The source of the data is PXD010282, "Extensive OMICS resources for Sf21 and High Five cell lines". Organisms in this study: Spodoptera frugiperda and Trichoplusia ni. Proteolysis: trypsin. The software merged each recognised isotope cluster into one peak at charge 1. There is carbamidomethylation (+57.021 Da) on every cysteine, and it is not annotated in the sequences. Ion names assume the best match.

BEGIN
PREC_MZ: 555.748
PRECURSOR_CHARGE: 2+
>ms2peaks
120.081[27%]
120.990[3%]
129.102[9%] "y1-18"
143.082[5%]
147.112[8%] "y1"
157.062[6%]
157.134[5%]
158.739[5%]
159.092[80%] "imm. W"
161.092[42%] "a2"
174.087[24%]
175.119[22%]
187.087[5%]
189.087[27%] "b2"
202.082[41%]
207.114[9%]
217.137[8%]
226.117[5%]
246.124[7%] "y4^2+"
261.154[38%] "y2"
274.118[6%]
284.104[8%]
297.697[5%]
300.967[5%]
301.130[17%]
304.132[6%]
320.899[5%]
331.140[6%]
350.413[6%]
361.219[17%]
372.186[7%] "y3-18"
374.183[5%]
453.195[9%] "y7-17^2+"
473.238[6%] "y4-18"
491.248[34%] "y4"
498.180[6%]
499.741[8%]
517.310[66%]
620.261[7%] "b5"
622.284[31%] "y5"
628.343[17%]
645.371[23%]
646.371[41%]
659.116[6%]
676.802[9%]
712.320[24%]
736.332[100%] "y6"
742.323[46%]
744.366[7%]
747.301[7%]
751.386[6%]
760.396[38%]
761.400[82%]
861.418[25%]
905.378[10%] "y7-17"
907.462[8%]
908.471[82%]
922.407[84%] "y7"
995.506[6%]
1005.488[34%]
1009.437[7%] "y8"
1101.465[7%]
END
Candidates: {"TSWNMTENK": "secure, 99%"}
Modified residues: none
Elemental formula: C46H71N13O17S
Calculated monoisotopic mass: 1109.4812 Da
Cleavages seen: 7 of 8
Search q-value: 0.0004
Species: Trichoplusia ni
Neutral mass: 1109.481 Da
Order taken from the database: T6-E7